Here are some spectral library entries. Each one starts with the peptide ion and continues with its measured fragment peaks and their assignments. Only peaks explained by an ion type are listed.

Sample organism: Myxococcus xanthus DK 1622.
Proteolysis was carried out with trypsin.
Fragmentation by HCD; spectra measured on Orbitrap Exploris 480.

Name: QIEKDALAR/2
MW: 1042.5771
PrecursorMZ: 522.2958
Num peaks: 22
258.146 1 int EK
328.690 1 y6-NH3^2+
337.203 5 y6^2+
353.182 3 b3-H2O
354.168 1 b3-NH3
359.240 3 y3
371.190 2 b3
392.720 4 y7-H2O^2+
401.725 3 y7^2+
430.277 14 y4
458.267 3 y8^2+
481.280 1 b4-H2O
513.291 72 precursor-H2O^2+
513.785 100 precursor-NH3^2+
545.304 19 y5
596.306 1 b5-H2O
597.289 4 b5-NH3
668.330 1 b6-NH3
673.399 13 y6
784.433 2 y7-H2O
802.442 30 y7
915.524 2 y8
Confidence in the match: very strong, 99%

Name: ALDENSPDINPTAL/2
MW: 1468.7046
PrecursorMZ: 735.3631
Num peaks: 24
252.135 34 int PTA-H2O
270.144 20 int PTA
300.156 39 b3
304.186 15 y3
326.170 13 int PDI
359.120 21 int DEN
383.232 13 y4-H2O
401.242 100 y4
429.195 21 b4
440.214 52 int PDIN
446.152 16 int DENS
515.283 24 y5
543.240 23 b5
613.253 18 b6-NH3
630.274 58 b6
825.324 10 b8-NH3
840.444 50 y8
842.353 22 b8
937.434 17 b9-H2O
938.414 25 b9-NH3
955.442 43 b9
1051.469 21 b10-H2O
1052.457 46 b10-NH3
1069.484 69 b10
Confidence in the match: very strong, 99%

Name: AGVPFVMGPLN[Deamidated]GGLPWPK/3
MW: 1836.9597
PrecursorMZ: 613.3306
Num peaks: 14
264.152 17 y4^2+
344.196 52 int VPF
527.299 92 y4
532.258 47 int PFVMG
540.294 22 y10^2+
571.320 15 b6
697.406 21 y6
754.429 29 y7
757.398 16 y14^2+
759.392 23 b8
869.454 100 y8
982.534 17 y9
1079.579 17 y10
1136.610 35 y11
Confidence in the match: strong, 90%